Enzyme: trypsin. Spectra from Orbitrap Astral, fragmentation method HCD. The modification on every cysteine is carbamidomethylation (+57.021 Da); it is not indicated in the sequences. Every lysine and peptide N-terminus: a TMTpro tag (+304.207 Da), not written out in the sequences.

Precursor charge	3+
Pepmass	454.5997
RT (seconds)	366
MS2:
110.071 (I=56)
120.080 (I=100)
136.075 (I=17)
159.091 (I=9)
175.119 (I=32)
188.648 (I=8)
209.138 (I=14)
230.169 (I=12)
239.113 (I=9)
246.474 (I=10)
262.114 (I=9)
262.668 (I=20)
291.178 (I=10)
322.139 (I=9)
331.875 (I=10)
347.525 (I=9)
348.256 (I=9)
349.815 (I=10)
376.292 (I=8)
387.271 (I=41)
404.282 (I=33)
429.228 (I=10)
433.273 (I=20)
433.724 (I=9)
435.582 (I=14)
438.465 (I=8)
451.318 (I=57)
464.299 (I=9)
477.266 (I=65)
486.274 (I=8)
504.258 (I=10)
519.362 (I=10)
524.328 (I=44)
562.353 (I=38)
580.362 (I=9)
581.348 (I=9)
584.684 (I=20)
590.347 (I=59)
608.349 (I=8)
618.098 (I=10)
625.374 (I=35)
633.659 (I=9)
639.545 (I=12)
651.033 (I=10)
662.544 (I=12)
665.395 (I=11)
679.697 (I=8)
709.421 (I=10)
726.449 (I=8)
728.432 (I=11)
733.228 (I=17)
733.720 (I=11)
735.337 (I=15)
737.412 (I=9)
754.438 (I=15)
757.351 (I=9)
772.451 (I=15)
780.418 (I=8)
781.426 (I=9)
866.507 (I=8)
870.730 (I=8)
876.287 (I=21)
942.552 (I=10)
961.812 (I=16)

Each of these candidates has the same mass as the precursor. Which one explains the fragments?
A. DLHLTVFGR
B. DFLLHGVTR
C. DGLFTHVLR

Result: C, DGLFTHVLR.

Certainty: 0.99
Interpreted peaks: 110.07 imm H, 120.08 imm F, 175.12 y1, 239.11 int TH, 262.67 y4(2+), 387.27 y3, 477.27 b2, 524.33 y4, 562.35 a3, 590.35 b3, 608.35 y5-NH3, 625.37 y5, 709.42 a4, 737.41 b4, 754.44 y6-H2O, 772.45 y6, 942.55 y8